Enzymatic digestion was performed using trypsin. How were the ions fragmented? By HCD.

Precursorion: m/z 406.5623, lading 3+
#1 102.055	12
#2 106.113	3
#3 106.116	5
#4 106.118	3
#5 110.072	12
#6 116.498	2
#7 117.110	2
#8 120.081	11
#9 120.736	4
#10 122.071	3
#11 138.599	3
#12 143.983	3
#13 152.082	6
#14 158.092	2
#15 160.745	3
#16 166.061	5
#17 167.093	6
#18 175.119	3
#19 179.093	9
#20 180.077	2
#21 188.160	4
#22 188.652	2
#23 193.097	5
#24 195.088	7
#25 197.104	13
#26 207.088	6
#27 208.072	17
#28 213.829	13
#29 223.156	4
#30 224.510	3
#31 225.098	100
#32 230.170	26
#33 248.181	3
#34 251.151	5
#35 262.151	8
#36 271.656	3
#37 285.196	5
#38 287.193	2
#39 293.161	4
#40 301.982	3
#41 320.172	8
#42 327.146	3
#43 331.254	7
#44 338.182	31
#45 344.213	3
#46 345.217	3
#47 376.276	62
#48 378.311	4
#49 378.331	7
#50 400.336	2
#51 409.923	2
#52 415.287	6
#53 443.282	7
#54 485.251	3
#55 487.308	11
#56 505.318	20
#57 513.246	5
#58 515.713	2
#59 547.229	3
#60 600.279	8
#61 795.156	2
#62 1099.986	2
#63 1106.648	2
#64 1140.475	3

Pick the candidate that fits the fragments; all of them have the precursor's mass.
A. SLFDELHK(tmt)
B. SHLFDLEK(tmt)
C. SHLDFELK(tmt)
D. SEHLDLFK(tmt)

B, that is, SHLFDLEK(tmt).

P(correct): 0.99
Fragment assignments:
Imm-E	102.055
Imm-H	110.072
Imm-F	120.081
a2	197.104
b2-H2O	207.088
internal-HL-CO	223.156
b2	225.098
tag ion	230.170
internal-HL	251.151
b3-H2O	320.172
b3	338.182
y1	376.276
b4	485.251
y2-H2O	487.308
y2	505.318
internal-HLFD	513.246
b5	600.279